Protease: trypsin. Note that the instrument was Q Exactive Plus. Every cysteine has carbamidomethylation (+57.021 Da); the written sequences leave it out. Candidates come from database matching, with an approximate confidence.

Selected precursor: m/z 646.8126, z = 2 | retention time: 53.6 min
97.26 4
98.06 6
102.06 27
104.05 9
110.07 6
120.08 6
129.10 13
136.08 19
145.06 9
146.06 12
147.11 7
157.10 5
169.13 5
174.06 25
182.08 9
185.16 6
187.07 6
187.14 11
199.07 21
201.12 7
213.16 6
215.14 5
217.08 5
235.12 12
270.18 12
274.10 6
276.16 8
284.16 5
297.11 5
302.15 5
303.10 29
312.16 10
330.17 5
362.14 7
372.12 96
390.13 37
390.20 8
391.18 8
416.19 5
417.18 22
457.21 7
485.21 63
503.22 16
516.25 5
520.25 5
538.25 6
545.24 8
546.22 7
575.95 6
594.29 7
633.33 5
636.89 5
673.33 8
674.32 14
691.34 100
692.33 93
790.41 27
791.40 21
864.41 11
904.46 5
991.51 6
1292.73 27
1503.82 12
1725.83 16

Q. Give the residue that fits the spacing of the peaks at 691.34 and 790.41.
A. Peak-to-peak difference 99.07; matches valine (V), residue mass 99.07.

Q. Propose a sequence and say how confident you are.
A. (+42.01)-MESLVPGFNEK
Match probability: 99%

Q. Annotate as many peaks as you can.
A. 691.34 (y6) | 372.12 (b3-H2O) | 485.21 (b4-H2O) | 390.13 (b3) | 303.10 (b2) | 790.41 (y7) | 102.06 (immonium E) | 174.06 (b1) | 199.07 (ES-H2O internal) | 503.22 (b4) | 674.32 (y6-NH3) | 129.10 (y1-H2O) | 146.06 (a1) | 312.16 (ESL-H2O internal) | 104.05 (immonium M) | 545.24 (PGFNE internal) | 276.16 (y2) | 673.33 (y6-H2O) | 390.20 (y3) | 147.11 (y1) | 362.14 (a3) | 594.29 (y5) | 201.12 (SL internal) | 185.16 (LV-CO internal) | 120.08 (immonium F) | 213.16 (LV internal) | 330.17 (ESL internal) | 302.15 (PGF internal) | 416.19 (PGFN internal) | 217.08 (ES internal)